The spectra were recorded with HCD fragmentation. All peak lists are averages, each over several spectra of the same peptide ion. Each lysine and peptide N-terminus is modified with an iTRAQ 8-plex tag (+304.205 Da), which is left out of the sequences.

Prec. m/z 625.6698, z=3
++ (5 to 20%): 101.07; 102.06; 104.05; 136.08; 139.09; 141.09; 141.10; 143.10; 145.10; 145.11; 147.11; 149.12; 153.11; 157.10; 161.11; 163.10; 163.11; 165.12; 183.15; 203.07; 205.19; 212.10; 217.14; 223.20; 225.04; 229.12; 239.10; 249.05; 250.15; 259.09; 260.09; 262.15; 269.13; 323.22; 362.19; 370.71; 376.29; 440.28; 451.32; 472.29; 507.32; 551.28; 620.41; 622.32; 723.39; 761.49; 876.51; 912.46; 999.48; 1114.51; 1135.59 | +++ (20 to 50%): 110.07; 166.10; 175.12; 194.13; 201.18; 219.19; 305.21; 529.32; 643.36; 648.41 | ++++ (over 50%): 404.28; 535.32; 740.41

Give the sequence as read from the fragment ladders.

Neutral mass 1873.988 Da (precursor m/z 625.6698, 3+).

Start at 19.018 (water plus a proton) and follow the y series from the C-terminus:
y1 175.12: +156.10 = R
y2 262.15: +87.03 = S
y4 472.29: +210.14 = a gap that could be L/I + P
y5 529.32: +57.03 = G
y6 643.36: +114.04 = N
y7 740.41: +97.05 = P
y9 912.46: +172.05 = a gap that could be D + G
y10 999.48: +87.02 = S
y11 1114.51: +115.03 = D
Delta mass, final y ion to intact peptide (MH+): 760.48 = unidentified residues

b series (read from the N-terminus; start 1.007, a proton):
b1 404.28: +403.27 = V with the terminal +304.21
b2 535.32: +131.04 = M
b3 648.41: +113.09 = L/I
b4 761.49: +113.08 = L/I
b5 876.51: +115.02 = D
b? 1135.59: +259.08 = a gap that could be M + Q

What the steps support is VMLLDS[172.05 Da]PNG[210.14 Da]SR; they leave the rest open. L = Leu or Ile.

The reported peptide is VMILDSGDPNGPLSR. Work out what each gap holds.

172.05: GD, 172.048 by calculation
210.14: PL, 210.137 by calculation
The whole peptide comes to 1873.987 Da, against 1873.988 measured.

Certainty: very high
Explained peaks:
ion	m/z
b2	535.32
y7	740.41
b1	404.28
b3	648.41
y1	175.12
y5	529.32
intact tag	305.21
y6	643.36
Imm-M	104.05
y7 2+	370.71
internal PN	212.10
y7-NH3	723.39
y4	472.29
internal DS	203.07
internal LD	229.12
y2	262.15
b5	876.51
a3	620.41
a2	507.32
internal PNG	269.13
y7-NH3 2+	362.19
b8	1135.59
y11	1114.51
a1	376.29
internal DSG	260.09
y9	912.46
y10	999.48
b4	761.49